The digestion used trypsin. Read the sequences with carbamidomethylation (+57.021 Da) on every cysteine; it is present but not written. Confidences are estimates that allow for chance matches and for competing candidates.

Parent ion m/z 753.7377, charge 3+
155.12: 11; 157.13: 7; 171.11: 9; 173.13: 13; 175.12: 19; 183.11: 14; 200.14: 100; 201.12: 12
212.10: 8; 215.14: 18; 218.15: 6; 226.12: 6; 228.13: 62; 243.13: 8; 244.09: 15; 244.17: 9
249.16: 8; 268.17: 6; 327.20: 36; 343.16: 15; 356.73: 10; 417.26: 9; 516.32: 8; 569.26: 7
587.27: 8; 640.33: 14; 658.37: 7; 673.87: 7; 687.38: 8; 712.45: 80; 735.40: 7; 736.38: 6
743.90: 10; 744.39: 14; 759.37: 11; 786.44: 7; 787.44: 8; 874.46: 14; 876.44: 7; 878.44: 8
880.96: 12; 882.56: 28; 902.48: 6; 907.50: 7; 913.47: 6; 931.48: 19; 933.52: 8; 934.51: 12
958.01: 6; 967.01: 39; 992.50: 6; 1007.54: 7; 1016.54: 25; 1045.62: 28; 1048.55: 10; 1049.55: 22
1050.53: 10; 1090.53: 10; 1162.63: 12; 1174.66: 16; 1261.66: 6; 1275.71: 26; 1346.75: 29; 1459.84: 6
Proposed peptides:
1. NLVATGDEIATEYGIPVVNKR (prob. 0.99)
PTMs: none
Chemical formula: C99H163N27O33
Calculated mass: 2258.1907 Da
Mass error: +0.3 ppm
Matched intensity: 61%
Bonds covered: 14 of 20
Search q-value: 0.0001
Precursor neutral mass: 2258.191 Da
Ions assigned: int. VA 171.11 | y_1 175.12 | a_2 200.14 | int. EI-CO 215.14 | b_2 228.13 | int. EI 243.13 | int. GIP 268.17 | b_3 327.20 | y_6^2 356.73 | y_3 417.26 | y_4 516.32 | y_12^2 673.87 | y_6 712.45 | y_16^2 880.96 | y_8 882.56 | y_17^2 931.48 | y_18^2 967.01 | y_19^2 1016.54 | y_9 1045.62 | y_10 1174.66 | y_11 1275.71 | y_12 1346.75 | y_13 1459.84